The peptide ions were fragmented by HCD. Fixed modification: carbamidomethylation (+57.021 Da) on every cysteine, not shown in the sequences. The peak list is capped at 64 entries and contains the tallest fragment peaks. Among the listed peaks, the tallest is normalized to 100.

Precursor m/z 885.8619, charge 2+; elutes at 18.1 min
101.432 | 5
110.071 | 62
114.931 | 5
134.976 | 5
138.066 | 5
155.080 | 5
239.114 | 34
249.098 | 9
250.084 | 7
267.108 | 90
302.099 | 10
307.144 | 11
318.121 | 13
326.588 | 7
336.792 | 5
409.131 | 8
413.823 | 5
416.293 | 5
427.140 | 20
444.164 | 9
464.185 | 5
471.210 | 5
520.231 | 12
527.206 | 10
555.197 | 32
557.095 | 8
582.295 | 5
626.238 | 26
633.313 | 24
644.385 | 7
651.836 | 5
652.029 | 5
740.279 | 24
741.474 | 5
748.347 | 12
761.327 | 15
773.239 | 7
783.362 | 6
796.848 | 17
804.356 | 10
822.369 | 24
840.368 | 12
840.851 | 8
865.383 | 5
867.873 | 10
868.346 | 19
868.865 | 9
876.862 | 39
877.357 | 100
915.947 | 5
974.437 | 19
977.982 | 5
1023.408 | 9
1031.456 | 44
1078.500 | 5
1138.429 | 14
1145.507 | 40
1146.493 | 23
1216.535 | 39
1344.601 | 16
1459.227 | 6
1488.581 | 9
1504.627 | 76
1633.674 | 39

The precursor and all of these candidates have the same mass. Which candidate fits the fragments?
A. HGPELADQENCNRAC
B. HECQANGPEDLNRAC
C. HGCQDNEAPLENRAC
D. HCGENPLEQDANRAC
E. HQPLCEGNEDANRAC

Pick B, HECQANGPEDLNRAC.

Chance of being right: 0.99
Peak labels:
parent-NH3++ 877.36
b2 267.11
y13 1504.63
immonium H 110.07
y9 1031.46
y10 1145.51
y11 1216.54
y14 1633.67
parent-H2O++ 876.86
a2 239.11
b4 555.20
b5 626.24
b6 740.28
y5 633.31
b3 427.14
y8 974.44
b14++ 796.85
y12 1344.60
b13++ 761.33
b10 1138.43
y4 520.23
y6 748.35
a4 527.21
b2-H2O 249.10
b9 1023.41
b3-H2O 409.13
y2 250.08